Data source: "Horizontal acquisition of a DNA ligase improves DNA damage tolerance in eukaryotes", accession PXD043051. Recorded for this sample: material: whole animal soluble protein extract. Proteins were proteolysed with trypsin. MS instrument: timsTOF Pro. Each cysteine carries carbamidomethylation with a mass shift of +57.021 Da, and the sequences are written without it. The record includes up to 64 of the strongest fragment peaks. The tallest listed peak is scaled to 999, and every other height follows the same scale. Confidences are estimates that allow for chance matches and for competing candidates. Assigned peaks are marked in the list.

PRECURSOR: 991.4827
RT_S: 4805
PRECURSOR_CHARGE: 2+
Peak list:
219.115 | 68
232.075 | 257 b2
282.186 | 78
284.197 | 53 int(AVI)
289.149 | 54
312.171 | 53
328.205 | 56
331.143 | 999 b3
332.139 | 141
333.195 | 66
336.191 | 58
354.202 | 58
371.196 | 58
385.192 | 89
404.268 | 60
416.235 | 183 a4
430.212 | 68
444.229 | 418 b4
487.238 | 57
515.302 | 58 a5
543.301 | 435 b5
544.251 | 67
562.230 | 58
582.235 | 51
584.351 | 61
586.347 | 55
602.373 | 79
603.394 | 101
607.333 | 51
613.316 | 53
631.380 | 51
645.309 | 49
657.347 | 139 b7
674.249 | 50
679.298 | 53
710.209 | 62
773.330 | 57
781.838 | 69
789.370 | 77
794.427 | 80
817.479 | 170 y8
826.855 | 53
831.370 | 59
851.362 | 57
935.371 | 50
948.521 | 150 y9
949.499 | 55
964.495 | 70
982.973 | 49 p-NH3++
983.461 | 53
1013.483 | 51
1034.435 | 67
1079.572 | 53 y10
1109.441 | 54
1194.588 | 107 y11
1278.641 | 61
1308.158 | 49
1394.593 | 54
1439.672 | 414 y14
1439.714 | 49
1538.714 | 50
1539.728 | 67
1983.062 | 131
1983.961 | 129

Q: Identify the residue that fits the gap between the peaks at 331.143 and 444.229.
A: The difference is 113.086, which corresponds to leucine or isoleucine (L/I), residue mass 113.084.

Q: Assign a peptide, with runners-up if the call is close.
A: CAVIVGGMDMMSQSIALAK, firm

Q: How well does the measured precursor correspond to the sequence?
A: Computed m/z 991.4825, giving +0.2 ppm error.

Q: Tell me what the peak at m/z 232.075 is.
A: Assignment for m/z 232.075: b2, i.e. the first 2 residues (CA), charge 1+.

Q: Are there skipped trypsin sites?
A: There are none.